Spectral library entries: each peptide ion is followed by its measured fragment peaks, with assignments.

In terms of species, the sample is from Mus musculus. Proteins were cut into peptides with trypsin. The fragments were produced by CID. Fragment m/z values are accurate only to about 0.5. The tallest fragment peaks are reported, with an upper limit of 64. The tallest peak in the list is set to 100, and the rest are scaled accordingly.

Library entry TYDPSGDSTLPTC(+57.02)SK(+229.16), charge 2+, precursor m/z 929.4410
821.53;100.0 y5
739.98;40.8 y12++
1037.52;39.1 b10
1019.59;13.0 b10-H2O
797.39;9.8 y13++
1122.70;9.2 y8
911.61;9.2
822.43;9.0 y5 M+1
1001.52;8.6
934.60;6.0 y6
1035.65;5.3 y7
1038.64;4.9 b10 M+1
736.37;4.8 b7
1294.70;4.1 y10
906.45;4.0 b9-H2O
357.10;4.0
773.47;3.5
823.33;3.5
788.57;3.3 y13-H2O++
463.50;3.2 y2
820.49;3.1
730.95;2.9 y12-H2O++
658.39;2.9
803.69;2.8
444.24;2.7
640.27;2.4
1464.83;2.3
622.36;2.2
798.19;2.1
888.49;2.1
724.42;2.1 y4
1237.75;2.0 y9
376.28;2.0
1020.67;1.9 b10-H2O M+1
912.63;1.9
472.23;1.8
1381.80;1.7
875.49;1.6
896.82;1.6
755.47;1.5
893.27;1.5
1140.16;1.5
910.55;1.4
655.34;1.3
1103.83;1.3
779.43;1.3
1114.25;1.3
380.28;1.3
807.01;1.3
1482.74;1.3
805.52;1.3
1307.78;1.3
719.01;1.3
660.32;1.2
628.21;1.2
623.27;1.1
897.45;1.1
852.52;1.1
1009.49;1.1
1183.06;1.1
1129.47;1.1
847.16;1.1
967.25;1.0
953.39;1.0
Est. probability: 99%

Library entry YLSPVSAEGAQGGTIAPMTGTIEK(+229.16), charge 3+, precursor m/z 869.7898
1043.20;100.0 b22-H2O++
505.37;74.2 y2
1105.74;37.1 y8
553.39;32.8 y8++
1431.83;28.9 b15
1502.90;28.1 b16
1052.26;25.5 b22++
847.88;24.0
589.08;22.2 y9++
752.17;19.5 b16++
776.53;18.6 y5
742.98;18.0 b16-H2O++
707.55;18.0 b15-H2O++
544.49;16.6
1024.63;16.6 y19++
376.32;15.9 y1
853.85;13.6
936.45;12.8
1013.69;11.9
1103.71;11.7 b11
975.51;11.2 b10
1012.92;11.0
1176.72;10.9 y9
1503.89;10.9 b16 M+1
848.92;10.9
834.23;10.8
1018.23;10.5
618.48;10.3 y3
1025.72;10.2
1087.72;9.9 y8-H2O
1116.92;9.9 b23++
579.90;9.8
1432.80;9.4 b15 M+1
985.52;9.2
633.47;9.2
1269.83;9.1
506.34;8.7 y2 M+1
744.16;8.4
1106.69;8.3 y8 M+1
641.50;8.2
945.30;8.2 b20++
997.81;8.1
758.64;8.0 y5-H2O
957.39;7.8
1001.86;7.8
719.63;7.6 y4
986.73;7.5
1044.13;7.2
943.74;7.1
487.36;7.0 y2-H2O
1139.70;6.9
1033.91;6.9
1034.68;6.8
1078.92;6.7
838.51;6.6
816.90;6.6 y14++
560.44;6.6 b5
856.45;6.4
995.59;6.4 b21++
849.54;6.3
708.46;6.2
654.40;6.2
907.82;5.9
1318.65;5.8 b14
Est. probability: 99%

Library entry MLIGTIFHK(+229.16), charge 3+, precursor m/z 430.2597
523.12;100.0 y7++
466.35;18.3 y6++
217.15;15.0 a2
245.18;13.0 b2
579.40;10.1 y8++
580.03;6.6
467.02;4.7
172.10;3.1
358.23;2.7 b3
414.41;2.1
513.71;1.7
424.55;1.5
246.13;1.3
218.12;1.2
437.94;1.2
514.43;1.2
349.03;1.1
421.37;1.0
Est. probability: 99%